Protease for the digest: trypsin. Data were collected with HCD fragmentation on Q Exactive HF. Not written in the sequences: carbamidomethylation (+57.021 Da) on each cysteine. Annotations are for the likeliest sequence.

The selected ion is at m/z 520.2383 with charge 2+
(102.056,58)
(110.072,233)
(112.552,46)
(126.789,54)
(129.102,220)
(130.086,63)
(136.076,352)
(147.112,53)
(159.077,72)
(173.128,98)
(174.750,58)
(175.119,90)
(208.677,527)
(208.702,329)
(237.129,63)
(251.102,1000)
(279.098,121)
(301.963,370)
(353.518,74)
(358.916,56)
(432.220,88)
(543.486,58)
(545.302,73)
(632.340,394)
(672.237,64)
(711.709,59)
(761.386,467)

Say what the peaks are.
102.056 imm E, 136.076 imm Y, 175.119 y1, 251.102 a2, 279.098 b2, 432.220 y3, 545.302 y4, 632.340 y5, 761.386 y6

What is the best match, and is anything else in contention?
DYESLQER, probability 0.99

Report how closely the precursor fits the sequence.
Calc. m/z 520.2382, error +0.2 ppm.

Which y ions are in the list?
y1, y3, y4, y5 and y6.

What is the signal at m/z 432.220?
The identity of the m/z 432.220 peak is y3: the last 3 residues (QER), charge 1+.

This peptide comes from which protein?
Uncharacterized protein AT4g11100 (At4g11100, Q9T013), residues 18 to 25; the same sequence is also encoded elsewhere (other genes: 5).